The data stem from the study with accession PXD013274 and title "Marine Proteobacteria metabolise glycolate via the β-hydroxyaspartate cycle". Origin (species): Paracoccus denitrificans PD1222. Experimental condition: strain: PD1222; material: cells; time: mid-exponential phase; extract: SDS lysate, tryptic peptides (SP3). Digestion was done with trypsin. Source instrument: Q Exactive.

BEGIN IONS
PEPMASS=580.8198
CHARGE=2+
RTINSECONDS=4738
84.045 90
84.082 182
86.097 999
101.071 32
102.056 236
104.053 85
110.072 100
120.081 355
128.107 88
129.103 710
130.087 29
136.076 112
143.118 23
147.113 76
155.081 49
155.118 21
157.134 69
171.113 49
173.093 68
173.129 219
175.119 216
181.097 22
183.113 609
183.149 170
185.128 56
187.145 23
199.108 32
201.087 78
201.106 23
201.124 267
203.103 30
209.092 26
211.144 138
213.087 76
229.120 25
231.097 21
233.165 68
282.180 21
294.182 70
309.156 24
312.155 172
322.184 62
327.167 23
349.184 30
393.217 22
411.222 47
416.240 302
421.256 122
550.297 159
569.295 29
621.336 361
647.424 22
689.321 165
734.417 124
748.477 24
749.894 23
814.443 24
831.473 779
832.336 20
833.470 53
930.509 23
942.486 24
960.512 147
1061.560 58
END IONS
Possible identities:
  VTEPLAEVFR - high
Molecular formula: C53H85N13O16 | Precursor mass error: +1.1 ppm | Explained intensity: 73% | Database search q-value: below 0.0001 | Precursor neutral mass: 1159.625 Da
Marked peaks:
immonium E-H2O: 84.05
immonium L/I: 86.10
immonium E: 102.06
immonium F: 120.08
internal LA-CO: 157.13
internal AE-CO: 173.09
a2+: 173.13
y1+: 175.12
b2-H2O+: 183.11
internal PL-CO: 183.15
internal LA: 185.13
internal AE: 201.09
b2+: 201.12
internal TE-CO: 203.10
internal PL: 211.14
internal TE-H2O: 213.09
internal EV: 229.12
internal TE: 231.10
internal PLA: 282.18
b3-H2O+: 312.16
y2+: 322.18
internal EPLA: 411.22
y7++: 416.24
y3+: 421.26
y4+: 550.30
y5+: 621.34
y6+: 734.42
y7-NH3+: 814.44
y7+: 831.47
y8+: 960.51
y9+: 1061.56